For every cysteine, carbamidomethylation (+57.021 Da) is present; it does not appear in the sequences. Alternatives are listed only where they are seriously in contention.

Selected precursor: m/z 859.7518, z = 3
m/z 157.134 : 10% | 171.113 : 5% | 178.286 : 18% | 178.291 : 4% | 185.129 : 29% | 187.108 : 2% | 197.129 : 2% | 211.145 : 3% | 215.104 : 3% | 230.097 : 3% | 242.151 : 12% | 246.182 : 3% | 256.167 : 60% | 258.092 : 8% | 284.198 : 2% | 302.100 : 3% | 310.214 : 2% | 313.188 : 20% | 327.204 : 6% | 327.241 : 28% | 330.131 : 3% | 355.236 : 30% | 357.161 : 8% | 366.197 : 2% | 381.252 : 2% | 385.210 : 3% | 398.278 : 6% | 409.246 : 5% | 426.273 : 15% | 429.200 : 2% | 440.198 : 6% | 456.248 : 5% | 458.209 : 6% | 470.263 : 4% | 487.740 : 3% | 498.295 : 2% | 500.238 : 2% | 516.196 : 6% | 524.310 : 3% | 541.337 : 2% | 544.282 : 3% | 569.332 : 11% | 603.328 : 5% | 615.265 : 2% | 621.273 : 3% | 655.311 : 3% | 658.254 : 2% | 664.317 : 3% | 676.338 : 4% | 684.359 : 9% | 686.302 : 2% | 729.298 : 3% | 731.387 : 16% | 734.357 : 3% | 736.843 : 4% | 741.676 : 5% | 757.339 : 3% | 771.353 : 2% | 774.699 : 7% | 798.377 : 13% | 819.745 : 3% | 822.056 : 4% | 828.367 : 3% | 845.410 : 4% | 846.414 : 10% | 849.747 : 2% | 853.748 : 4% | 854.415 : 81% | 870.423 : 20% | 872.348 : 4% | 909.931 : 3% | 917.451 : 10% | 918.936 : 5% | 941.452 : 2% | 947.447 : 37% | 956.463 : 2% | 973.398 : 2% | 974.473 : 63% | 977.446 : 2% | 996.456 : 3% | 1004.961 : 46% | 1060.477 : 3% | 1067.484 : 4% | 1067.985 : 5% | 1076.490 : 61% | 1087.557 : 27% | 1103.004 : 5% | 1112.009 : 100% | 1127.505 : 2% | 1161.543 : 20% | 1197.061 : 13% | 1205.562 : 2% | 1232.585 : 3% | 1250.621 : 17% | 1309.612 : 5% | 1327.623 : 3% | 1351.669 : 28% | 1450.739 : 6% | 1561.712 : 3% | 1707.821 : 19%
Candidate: IAAVAE[+14.0157]DGEPCVTYIGADGAGHYVK
Certainty: highly likely
Other contenders: -
PTMs: methylation on E6 | Monoisotopic mass: 2576.2217 Da | Explained intensity: 88% | Backbone bonds with an ion: 20 of 24 | Source protein: 6-phosphogluconate dehydrogenase, decarboxylating (gnd, P00350) | Residues: 159-183 | Taxon: Escherichia coli | Residues whose order the peaks leave open: P10-C11, G19-A20, G21-H22, V24-K25
Peak assignments:
* 1112.009 = y(21)++
* 854.415 = y(16)++
* 974.473 = y(10)
* 1076.490 = y(20)++
* 256.167 = b(3)
* 1004.961 = y(19)++
* 947.447 = y(18)++
* 355.236 = b(4)
* 185.129 = b(2)
* 1351.669 = y(13)
* 327.241 = a(4)
* 1087.557 = y(11)
* 870.423 = b(9)
* 313.188 = int AAVA
* 1161.543 = y(22)++
* 1707.821 = y(16)
* 1250.621 = y(12)
* 731.387 = y(7)
* 426.273 = b(5)
* 1197.061 = y(23)++
* 798.377 = y(23)+++
* 242.151 = int AAV
* 569.332 = b(6)
* 846.414 = y(8)
* 157.134 = a(2)
* 917.451 = y(9)
* 684.359 = b(7)
* 357.161 = int PCV
* 258.092 = int PC
* 774.699 = y(22)+++
* 398.278 = a(5)
* 1450.739 = y(14)
* 458.209 = int PCVT
* 1067.985 = y(20)-NH3++
* 409.246 = y(3)
* 171.113 = int AV
* 603.328 = y(5)
* 1103.004 = y(21)-H2O++
* 1309.612 = b(13)-H2O
* 918.936 = y(17)++
* 822.056 = y(24)+++
* 853.748 = prec-H2O+++
* 676.338 = y(13)++
* 1067.484 = y(20)-H2O++
* 845.410 = y(16)-H2O++
* 330.131 = int AE[+14.0157]D
* 1232.585 = y(24)++
* 734.357 = int PCVTYI
* 909.931 = y(17)-H2O++
* 385.210 = int AVAE[+14.0157]
* 544.282 = y(11)++
* 302.100 = int DGE
* 215.104 = int AE[+14.0157]
* 230.097 = int PC-CO
* 621.273 = int PCVTY
* 487.740 = y(10)++
* 1327.623 = b(13)
* 996.456 = y(19)-NH3++
* 246.182 = y(2)
* 956.463 = y(10)-H2O
* 429.200 = int VAE[+14.0157]D
* 366.197 = y(7)++
* 541.337 = a(6)
* 187.108 = int AE[+14.0157]-CO
* 1127.505 = b(11)

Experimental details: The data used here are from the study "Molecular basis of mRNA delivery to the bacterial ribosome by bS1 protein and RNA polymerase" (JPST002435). Origin (species): Escherichia coli. Experimental condition: fraction: peptide SEC fraction 8. The proteins had been digested by trypsin. Mass spectrometer Orbitrap Fusion Lumos, fragmentation HCD.